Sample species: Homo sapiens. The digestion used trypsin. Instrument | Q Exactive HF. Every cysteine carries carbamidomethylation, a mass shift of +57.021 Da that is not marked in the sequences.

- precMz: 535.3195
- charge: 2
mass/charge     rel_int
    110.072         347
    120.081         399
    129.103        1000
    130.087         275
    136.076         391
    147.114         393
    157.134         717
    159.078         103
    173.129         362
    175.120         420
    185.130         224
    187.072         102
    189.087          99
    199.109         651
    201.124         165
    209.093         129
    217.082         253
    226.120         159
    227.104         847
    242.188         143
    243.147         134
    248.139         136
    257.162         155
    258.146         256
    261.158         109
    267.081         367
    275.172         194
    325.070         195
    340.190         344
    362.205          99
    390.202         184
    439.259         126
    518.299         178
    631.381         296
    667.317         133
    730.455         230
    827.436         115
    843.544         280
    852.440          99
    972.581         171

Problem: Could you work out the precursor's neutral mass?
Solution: Using (m/z − 1.00728) × 2, the mass is 1068.624 Da.

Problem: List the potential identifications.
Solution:
1. PELVLKDQK: 0.99

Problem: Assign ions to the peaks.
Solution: y1-H2O (129.103) | b2 (227.104) | a2 (199.109) | y1 (147.114) | b3 (340.190) | y5 (631.381) | y7 (843.544) | y1-NH3 (130.087) | y2-NH3 (258.146) | y6 (730.455) | y2 (275.172) | y3 (390.202) | y4 (518.299) | y8 (972.581) | y2-H2O (257.162) | int LK (242.188) | b2-H2O (209.093) | b4 (439.259)

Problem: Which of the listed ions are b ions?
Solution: b2, b3 and b4.

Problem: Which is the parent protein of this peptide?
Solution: Integrin alpha-6 (ITGA6, P23229), residues 701 to 709.

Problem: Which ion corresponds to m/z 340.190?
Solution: The ion b3 accounts for m/z 340.190: the first 3 residues (PEL), charge 1+.

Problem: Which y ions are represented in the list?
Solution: y1, y2, y3, y4, y5, y6, y7 and y8.